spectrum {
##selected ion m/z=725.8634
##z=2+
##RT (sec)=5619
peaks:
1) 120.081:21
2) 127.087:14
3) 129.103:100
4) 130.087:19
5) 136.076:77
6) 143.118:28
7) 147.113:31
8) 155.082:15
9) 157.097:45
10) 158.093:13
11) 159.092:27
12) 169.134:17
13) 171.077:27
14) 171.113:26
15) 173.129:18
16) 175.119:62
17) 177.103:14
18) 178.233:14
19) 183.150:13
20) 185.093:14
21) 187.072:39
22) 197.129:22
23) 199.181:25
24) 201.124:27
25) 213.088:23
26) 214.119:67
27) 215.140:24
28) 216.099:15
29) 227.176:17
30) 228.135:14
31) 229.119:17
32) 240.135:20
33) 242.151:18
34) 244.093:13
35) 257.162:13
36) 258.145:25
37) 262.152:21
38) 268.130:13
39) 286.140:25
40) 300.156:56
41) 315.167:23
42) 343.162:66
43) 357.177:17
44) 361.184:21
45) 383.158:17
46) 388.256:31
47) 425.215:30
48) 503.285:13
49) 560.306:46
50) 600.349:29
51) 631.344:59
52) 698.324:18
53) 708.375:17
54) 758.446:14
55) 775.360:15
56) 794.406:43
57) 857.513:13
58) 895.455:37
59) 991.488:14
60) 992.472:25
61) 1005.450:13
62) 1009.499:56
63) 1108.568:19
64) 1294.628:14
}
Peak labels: [(147.113, "y1 +K"), (388.256, "y3 +LQ"), (503.285, "y4 +D"), (560.306, "y5 +G"), (631.344, "y6 +A"), (794.406, "y7 +Y"), (895.455, "y8 +T"), (1009.499, "y9 +N"), (1108.568, "y10 +V"), (1294.628, "y12 +GE"), (157.097, "b1 +(carb)-L"), (214.119, "b2 +G"), (343.162, "b3 +E"), (130.087, "y1-NH3"), (257.162, "y2-H2O"), (258.145, "y2-NH3"), (991.488, "y9-H2O"), (992.472, "y9-NH3"), (129.103, "a1"), (315.167, "a3"), (187.072, "internal GE"), (201.124, "internal EV-CO"), (216.099, "internal NT"), (229.119, "internal EV"), (242.151, "internal LQ"), (244.093, "internal AGD"), (268.130, "internal GEV-H2O"), (286.140, "internal GEV"), (357.177, "internal DLQ"), (136.076, "Y immonium")]
Putative IDs:
- (carb)-LGEVNTYAGDLQK (confidence 0.90)
Chemical formula: C62H99N17O23
Calculated mass: 1449.7100 Da
Precursor error: +1.6 ppm
Backbone bonds with an ion: 11 of 12
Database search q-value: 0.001
Residues whose order the peaks leave open: L11-Q12

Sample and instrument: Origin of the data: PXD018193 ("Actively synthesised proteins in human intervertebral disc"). Source species: Homo sapiens. Protein cleavage by trypsin. Mass spectrometer Orbitrap Fusion Lumos, fragmentation HCD.